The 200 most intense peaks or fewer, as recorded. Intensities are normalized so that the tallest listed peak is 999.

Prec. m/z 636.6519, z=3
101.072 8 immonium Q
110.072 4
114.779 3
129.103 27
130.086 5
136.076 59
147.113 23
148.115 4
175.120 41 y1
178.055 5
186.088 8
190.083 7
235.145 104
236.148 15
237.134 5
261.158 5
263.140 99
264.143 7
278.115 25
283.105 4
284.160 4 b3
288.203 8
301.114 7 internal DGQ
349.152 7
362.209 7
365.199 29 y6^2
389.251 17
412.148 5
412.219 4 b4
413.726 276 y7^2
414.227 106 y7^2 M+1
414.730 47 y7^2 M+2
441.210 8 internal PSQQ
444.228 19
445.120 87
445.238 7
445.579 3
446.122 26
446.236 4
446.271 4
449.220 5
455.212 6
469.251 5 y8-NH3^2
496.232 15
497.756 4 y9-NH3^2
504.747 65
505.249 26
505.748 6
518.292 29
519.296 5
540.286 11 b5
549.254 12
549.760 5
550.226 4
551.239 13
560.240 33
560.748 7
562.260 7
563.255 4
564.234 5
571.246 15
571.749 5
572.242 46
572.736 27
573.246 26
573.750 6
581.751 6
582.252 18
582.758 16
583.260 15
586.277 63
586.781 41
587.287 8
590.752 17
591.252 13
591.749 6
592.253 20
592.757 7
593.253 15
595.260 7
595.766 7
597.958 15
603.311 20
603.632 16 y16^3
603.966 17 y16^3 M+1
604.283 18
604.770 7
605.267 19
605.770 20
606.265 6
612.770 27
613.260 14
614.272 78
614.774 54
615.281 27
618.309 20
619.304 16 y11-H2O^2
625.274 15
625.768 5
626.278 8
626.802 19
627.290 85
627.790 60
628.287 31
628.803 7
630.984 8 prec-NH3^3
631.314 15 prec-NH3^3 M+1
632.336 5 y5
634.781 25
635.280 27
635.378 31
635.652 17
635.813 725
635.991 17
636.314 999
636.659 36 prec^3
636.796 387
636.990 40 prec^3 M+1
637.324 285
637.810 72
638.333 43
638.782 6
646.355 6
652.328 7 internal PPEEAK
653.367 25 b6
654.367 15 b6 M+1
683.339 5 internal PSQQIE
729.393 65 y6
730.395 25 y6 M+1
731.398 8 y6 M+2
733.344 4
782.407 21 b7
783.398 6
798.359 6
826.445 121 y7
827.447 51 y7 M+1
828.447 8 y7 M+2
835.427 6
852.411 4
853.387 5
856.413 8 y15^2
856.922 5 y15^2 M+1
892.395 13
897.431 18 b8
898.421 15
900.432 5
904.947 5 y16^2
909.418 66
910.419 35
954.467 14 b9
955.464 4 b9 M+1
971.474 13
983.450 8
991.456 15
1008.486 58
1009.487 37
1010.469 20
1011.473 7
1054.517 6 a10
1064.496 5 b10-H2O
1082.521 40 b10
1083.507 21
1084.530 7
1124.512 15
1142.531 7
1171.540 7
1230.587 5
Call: VPSQQIEDGQPPEEAKR
Probability correct: 99%
Monoisotopic mass: 1906.9385 Da
Mass error: -2.4 ppm
Explained intensity: 19%
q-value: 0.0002
Source protein: Ankyrin 3 (Ank3, A0ABK0M8U1)
Observed mass: 1906.934 Da
Order not shown by the fragments: E13-K16

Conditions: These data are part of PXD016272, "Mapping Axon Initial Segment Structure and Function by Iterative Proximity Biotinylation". The sample under study is from Rattus norvegicus. Recorded for this sample: strain: Sprague-Dawley; material: primary hippocampal neurons; extract: streptavidin pull-down of biotinylated proteins. enzyme=trypsin. Fragmentation by HCD.